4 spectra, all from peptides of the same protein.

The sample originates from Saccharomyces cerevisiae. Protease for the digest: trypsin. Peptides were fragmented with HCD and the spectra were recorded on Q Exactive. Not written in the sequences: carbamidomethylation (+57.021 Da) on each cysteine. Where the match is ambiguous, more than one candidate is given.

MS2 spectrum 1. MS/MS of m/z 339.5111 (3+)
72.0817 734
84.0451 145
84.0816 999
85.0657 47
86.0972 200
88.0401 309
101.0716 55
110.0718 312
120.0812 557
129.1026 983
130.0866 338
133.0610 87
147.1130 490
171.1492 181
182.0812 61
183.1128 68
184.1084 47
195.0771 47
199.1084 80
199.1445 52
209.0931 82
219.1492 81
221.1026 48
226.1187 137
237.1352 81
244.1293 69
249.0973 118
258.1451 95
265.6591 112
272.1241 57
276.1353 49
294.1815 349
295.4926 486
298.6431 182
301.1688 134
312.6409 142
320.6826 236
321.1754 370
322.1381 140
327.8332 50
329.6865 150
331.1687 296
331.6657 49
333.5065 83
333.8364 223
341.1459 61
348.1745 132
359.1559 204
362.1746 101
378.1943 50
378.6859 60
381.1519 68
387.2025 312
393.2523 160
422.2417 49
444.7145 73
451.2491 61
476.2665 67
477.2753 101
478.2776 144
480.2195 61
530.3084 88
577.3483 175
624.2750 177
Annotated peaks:
y1: 147.1130
y2: 294.1815
y3: 393.2523
y4: 530.3084
y4++: 265.6591
y5++: 329.6865
y6++: 387.2025
y7++: 451.2491
y7+++: 301.1688
b2: 244.1293
b3: 359.1559
b5: 624.2750
b5++: 312.6409
b6++: 362.1746
y1-H2O: 129.1026
y1-NH3: 130.0866
y5-NH3++: 321.1754
y6-H2O++: 378.1943
y6-NH3++: 378.6859
b2-H2O: 226.1187
b3-H2O: 341.1459
a1: 88.0401
parent-H2O+++: 333.5065
parent-NH3+++: 333.8364
int. HV: 237.1352
int. DQH: 381.1519
int. DQHV: 480.2195
imm. V: 72.0817
imm. Q-NH3: 84.0451
imm. K-NH3: 84.0816
imm. Q: 101.0716
imm. H: 110.0718
imm. F: 120.0812
Rank 1: DKDQHVFK
Confidence: almost certain, 99%

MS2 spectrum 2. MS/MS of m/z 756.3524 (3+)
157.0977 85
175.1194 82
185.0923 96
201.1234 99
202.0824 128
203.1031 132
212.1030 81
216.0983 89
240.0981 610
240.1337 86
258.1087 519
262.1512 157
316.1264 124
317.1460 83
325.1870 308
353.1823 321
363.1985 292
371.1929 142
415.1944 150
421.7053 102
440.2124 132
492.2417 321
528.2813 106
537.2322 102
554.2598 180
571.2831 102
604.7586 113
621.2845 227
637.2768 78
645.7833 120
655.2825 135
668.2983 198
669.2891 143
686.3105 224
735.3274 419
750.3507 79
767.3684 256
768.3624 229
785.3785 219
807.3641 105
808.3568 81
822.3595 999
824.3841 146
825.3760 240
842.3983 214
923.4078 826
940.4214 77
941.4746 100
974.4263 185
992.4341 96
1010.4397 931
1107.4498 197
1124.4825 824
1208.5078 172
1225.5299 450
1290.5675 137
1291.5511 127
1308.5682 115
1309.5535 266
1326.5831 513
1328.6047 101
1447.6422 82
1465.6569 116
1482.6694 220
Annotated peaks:
y1: 175.1194
y2: 262.1512
y3: 363.1985
y4: 492.2417
y5: 621.2845
y6: 735.3274
y7: 822.3595
y8: 923.4078
y9: 1010.4397
y10: 1124.4825
y11: 1225.5299
y12: 1326.5831
y14: 1482.6694
b2: 258.1087
b3: 371.1929
b6: 686.3105
b7: 785.3785
b8: 842.3983
b9: 941.4746
y9-H2O: 992.4341
y10-NH3: 1107.4498
y11-NH3: 1208.5078
y11-NH3++: 604.7586
y12-H2O: 1308.5682
y12-NH3: 1309.5535
y12-NH3++: 655.2825
y18-NH3++: 940.4214
b2-H2O: 240.0981
b3-H2O: 353.1823
b4-H2O: 440.2124
b5-H2O: 554.2598
b6-H2O: 668.2983
b6-NH3: 669.2891
b7-H2O: 767.3684
b8-H2O: 824.3841
b8-NH3: 825.3760
parent-H2O+++: 750.3507
int. VG: 157.0977
int. TT-H2O: 185.0923
int. IS: 201.1234
int. SN: 202.0824
int. TT: 203.1031
int. TN: 216.0983
int. SNN: 316.1264
int. TTN: 317.1460
int. SNNV: 415.1944
Rank 1: EQISNNVGVTTNSTSNEETSR
Confidence: almost certain, 99%

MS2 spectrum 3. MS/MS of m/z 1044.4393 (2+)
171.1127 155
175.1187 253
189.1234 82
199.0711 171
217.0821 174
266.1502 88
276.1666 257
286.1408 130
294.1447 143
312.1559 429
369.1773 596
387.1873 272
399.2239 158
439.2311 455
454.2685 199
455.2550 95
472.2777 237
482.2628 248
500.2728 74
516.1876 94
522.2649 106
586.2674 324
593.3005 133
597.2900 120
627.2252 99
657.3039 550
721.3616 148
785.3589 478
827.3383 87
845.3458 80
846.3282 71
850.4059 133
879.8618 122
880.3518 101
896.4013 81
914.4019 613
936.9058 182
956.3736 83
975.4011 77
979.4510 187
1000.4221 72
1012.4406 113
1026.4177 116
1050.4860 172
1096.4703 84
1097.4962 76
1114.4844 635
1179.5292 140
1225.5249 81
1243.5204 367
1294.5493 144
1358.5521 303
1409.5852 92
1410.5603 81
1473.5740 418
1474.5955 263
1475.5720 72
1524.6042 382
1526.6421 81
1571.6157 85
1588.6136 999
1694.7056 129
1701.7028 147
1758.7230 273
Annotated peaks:
y1: 175.1187
y2: 276.1666
y3: 439.2311
y4: 586.2674
y5: 657.3039
y6: 785.3589
y7: 914.4019
y9: 1114.4844
y10: 1243.5204
y11: 1358.5521
y12: 1473.5740
y13: 1588.6136
y14: 1701.7028
y15: 1758.7230
y15++: 879.8618
b2: 217.0821
b4: 387.1873
b5: 500.2728
b8: 845.3458
y4-CH4SO: 522.2649
y5-CH4SO: 593.3005
y6-CH4SO: 721.3616
y7-CH4SO: 850.4059
y7-H2O: 896.4013
y8-CH4SO: 979.4510
y8-NH3: 1026.4177
y9-CH4SO: 1050.4860
y9-H2O: 1096.4703
y10-CH4SO: 1179.5292
y10-H2O: 1225.5249
y11-CH4SO: 1294.5493
y12-CH4SO: 1409.5852
y13-CH4SO: 1524.6042
y15-CH4SO: 1694.7056
b2-H2O: 199.0711
b3-H2O: 312.1559
b4-H2O: 369.1773
b5-H2O: 482.2628
b6-H2O: 597.2900
b8-H2O: 827.3383
b9-H2O: 956.3736
a5: 472.2777
parent-CH4SO++: 1012.4406
int. LG: 171.1127
int. GLD: 286.1408
int. LGLD: 399.2239
Rank 1: ESLGLDDDEAEEQAM(ox)YTR
Confidence: almost certain, 99%

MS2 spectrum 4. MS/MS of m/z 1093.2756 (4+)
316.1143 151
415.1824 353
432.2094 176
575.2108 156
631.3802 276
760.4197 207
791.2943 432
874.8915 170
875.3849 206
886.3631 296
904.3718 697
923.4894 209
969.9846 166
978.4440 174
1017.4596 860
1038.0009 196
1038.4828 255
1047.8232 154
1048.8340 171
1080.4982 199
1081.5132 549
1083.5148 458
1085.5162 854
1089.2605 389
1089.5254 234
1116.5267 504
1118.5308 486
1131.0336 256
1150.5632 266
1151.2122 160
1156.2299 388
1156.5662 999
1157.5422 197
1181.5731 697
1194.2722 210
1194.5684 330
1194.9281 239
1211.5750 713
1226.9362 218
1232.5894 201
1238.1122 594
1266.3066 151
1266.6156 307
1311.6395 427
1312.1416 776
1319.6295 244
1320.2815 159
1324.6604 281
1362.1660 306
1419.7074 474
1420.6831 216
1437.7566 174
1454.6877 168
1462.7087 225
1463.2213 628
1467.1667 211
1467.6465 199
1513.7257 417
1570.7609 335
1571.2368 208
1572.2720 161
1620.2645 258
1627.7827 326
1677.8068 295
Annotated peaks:
y6: 631.3802
y7: 760.4197
y8: 923.4894
y9: 1083.5148
y10: 1211.5750
y11: 1324.6604
y12: 1437.7566
y17++: 1038.0009
y18++: 1081.5132
y19++: 1131.0336
y20++: 1181.5731
y21++: 1238.1122
y22++: 1311.6395
y23++: 1362.1660
y25++: 1462.7087
y27++: 1570.7609
y28++: 1627.7827
y28+++: 1085.5162
y29+++: 1118.5308
y30+++: 1156.2299
b4: 415.1824
b5: 575.2108
b7: 791.2943
b8: 904.3718
b9: 1017.4596
b10: 1116.5267
b26++: 1467.1667
y14-NH3: 1677.8068
b8-H2O: 886.3631
b28-H2O++: 1571.2368
int. GEE: 316.1143
y30+++ M+1: 1156.5662
y22++ M+1: 1312.1416
y25++ M+1: 1463.2213
Rank 1: VGEECTDILVNDTSNTFLTVSHDQQELIQCYEGGEIKK
Confidence: highly likely, 90%

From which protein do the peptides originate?
RNA polymerase-associated protein LEO1 (LEO1, P38439).

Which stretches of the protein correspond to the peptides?
EQISNNVGVTTNSTSNEETSR (13-33), ESLGLDDDEAEEQAMYTR (104-121), DKDQHVFK (224-231), VGEECTDILVNDTSNTFLTVSHDQQELIQCYEGGEIKK (249-286).

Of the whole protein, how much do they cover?
85 of 464 amino acid residues (18%).